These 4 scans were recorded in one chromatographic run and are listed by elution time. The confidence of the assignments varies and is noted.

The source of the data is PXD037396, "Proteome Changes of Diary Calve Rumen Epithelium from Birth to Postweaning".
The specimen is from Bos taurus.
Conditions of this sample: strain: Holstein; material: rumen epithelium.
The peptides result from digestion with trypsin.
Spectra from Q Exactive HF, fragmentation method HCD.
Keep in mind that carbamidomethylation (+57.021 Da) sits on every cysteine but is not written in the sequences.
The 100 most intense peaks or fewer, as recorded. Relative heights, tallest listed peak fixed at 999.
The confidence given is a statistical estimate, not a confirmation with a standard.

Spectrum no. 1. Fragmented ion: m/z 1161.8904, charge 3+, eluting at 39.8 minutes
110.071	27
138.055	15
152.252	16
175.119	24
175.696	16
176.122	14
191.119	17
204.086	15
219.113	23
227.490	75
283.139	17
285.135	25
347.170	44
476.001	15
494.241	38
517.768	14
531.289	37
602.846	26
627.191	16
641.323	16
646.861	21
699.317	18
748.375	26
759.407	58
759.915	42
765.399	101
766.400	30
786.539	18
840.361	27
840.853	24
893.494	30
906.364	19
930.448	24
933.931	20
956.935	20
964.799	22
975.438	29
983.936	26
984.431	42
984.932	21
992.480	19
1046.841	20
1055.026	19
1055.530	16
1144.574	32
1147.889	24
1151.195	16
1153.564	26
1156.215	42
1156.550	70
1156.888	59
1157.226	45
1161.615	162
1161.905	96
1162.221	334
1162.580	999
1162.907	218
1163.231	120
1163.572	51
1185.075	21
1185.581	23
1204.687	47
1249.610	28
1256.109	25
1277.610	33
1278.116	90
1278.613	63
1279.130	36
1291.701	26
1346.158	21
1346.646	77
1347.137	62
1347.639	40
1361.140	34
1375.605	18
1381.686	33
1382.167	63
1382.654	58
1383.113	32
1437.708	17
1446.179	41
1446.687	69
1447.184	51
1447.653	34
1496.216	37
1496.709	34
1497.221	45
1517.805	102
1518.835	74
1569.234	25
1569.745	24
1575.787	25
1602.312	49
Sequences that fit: no peptide assigned

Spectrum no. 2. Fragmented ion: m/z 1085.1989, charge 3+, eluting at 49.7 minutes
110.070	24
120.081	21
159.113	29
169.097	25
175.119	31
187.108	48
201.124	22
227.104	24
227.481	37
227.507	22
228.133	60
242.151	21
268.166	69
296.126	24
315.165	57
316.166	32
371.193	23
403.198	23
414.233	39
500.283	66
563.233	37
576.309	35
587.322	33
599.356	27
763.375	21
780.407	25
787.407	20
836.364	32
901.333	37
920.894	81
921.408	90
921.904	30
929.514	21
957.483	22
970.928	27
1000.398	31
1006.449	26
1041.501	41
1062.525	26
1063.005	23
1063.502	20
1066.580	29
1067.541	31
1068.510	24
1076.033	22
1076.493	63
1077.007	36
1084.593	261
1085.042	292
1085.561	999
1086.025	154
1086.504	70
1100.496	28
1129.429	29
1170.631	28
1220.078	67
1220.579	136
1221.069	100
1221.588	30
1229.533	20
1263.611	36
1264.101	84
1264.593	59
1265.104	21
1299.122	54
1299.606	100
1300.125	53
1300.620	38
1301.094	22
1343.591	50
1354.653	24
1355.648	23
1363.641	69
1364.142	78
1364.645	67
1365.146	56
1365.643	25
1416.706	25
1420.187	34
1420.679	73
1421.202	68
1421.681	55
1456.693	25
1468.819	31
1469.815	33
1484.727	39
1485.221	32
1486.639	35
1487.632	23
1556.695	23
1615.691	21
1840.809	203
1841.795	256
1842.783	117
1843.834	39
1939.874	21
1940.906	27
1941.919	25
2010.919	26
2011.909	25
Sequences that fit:
1. VSVQLEASPAFLAVPEKEQ[Deamidated]ETYCICGNGR (about even, 55%)
2. another sequence or form (about even, 45%)
Peak identities: 120.081 (imm F); 159.113 (a2); 169.097 (b2-H2O); 175.119 (y1); 187.108 (b2); 268.166 (b3-H2O); 315.165 (internal SVQ); 316.166 (internal PAF); 371.193 (internal QLE); 403.198 (y4); 414.233 (b4); 563.233 (y5); 599.356 (internal PAFLAV); 836.364 (y7); 921.408 (y15++); 921.904 (y15++ isotope); 970.928 (y16++); 1006.449 (y17++); 1063.005 (y18++); 1063.502 (y18++ isotope); 1220.579 (y21++); 1229.533 (y10); 1264.101 (y22++); 1264.593 (y22++ isotope); 1265.104 (y22++ 2nd isotope); 1299.606 (y23++); 1420.679 (y25++); 1484.727 (y26++); 1485.221 (y26++ isotope); 1615.691 (y13); 1841.795 (y15)

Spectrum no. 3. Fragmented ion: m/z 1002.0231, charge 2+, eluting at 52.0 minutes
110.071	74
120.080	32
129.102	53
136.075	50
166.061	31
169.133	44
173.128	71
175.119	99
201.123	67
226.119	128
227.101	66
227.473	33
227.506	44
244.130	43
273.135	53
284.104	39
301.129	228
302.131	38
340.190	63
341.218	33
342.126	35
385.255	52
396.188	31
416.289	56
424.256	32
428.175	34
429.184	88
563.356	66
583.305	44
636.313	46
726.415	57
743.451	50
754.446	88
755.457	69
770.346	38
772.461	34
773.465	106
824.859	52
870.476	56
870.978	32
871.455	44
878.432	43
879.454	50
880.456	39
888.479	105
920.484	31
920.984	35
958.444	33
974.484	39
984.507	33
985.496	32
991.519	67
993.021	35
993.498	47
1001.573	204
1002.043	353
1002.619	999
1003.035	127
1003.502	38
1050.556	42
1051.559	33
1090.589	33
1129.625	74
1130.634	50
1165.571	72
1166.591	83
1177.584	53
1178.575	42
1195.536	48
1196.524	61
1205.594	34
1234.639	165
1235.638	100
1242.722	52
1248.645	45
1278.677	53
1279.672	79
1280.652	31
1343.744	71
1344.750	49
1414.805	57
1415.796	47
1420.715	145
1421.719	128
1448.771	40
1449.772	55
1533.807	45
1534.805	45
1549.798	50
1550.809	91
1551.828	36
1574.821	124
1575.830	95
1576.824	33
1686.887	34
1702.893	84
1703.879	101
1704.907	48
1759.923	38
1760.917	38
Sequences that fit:
1. KDPELWGSVLLESNPYR (highly likely, 90%)
Elemental formula: C91H139N23O28 | Calculated monoisotopic mass: 2002.0160 Da | Mass error: +7.8 ppm
Peak identities: 136.075 (imm Y); 175.119 (y1); 226.119 (b2-H2O); 227.101 (b2-NH3); 244.130 (b2); 428.175 (internal ESNP); 583.305 (b5); 636.313 (y5); 871.455 (y15-H2O++); 878.432 (y7); 974.484 (y8-NH3); 991.519 (y8); 993.498 (precursor-NH3++); 1090.589 (y9); 1234.639 (y11); 1235.638 (y11 isotope); 1420.715 (y12); 1421.719 (y12 isotope); 1533.807 (y13); 1534.805 (y13 isotope); 1550.809 (b14-H2O); 1759.923 (y15); 1760.917 (y15 isotope)

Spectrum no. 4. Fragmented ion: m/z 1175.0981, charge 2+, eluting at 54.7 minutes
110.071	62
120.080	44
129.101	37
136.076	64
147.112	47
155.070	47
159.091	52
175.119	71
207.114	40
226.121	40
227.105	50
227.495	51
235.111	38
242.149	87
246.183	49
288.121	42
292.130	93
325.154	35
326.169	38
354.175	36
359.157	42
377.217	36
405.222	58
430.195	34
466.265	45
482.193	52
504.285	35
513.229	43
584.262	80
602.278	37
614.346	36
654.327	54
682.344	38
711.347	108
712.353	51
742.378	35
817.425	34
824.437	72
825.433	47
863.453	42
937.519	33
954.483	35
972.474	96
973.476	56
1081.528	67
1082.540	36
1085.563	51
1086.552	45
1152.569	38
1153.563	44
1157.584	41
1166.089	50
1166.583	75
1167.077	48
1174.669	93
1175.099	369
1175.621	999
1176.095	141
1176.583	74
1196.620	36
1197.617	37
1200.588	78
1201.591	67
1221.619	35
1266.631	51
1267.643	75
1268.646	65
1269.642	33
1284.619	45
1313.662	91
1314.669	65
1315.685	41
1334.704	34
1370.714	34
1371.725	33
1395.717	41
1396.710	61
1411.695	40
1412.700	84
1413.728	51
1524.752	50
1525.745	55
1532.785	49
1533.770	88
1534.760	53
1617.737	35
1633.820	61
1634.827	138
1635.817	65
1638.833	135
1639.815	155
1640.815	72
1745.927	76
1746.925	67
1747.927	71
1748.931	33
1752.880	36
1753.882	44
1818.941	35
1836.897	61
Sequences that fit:
1. LQASITDSQ[Deamidated]ALEEVFQAIEQK (less likely, 30%)
2. QLDRPERGLSEREQLEHTR (less likely, 5%)
3. LQASITDSQALEEVFQAIEQK as its M+1 isotope (less likely, 5%)
4. another sequence or form (about even, 60%)
Peak identities, taking the likeliest candidate: 120.080 (imm F); 129.101 (y1-H2O); 147.112 (y1); 242.149 (b2); 614.346 (b6); 863.453 (y7); 1166.089 (precursor-H2O++); 1166.583 (precursor-H2O++ isotope); 1167.077 (precursor-H2O++ 2nd isotope); 1175.099 (precursor++); 1533.770 (y13); 1633.820 (b15); 1836.897 (y16)